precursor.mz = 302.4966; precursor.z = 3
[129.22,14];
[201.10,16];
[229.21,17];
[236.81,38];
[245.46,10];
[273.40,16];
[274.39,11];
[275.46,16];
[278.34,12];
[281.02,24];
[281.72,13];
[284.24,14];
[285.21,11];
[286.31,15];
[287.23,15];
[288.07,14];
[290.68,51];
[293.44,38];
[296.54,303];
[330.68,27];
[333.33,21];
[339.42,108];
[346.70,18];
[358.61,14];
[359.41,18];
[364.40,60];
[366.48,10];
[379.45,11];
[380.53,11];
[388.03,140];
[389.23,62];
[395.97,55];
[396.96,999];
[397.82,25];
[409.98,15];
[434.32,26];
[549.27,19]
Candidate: LDKDTWK (confidence 0.99)
Molecular formula: C41H64N10O13
Theoretical neutral mass: 904.4654 Da
Precursor mass error: +2.8 ppm
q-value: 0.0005
Protein match: Gamma-glutamyltranspeptidase 1 (CGI_10018218, K1QBZ0)
Species: Magallana gigas
Stretches of unproven order: K3-D4, W6-K7
Fragment matches:
236.81: b4^2+
296.54: p-H2O^3+
333.33: y2
339.42: y5^2+
388.03: y6-H2O^2+
396.96: y6^2+
434.32: y3

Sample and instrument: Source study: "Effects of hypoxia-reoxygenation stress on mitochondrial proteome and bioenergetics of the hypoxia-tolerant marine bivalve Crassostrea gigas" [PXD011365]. The sample was obtained from Magallana gigas. Conditions of this sample: material: gill mitochondria; extract: phosphoprotein-enriched mitochondrial proteins. Digestion protease: trypsin. MS2 resolution: low (0.5 m/z tolerance).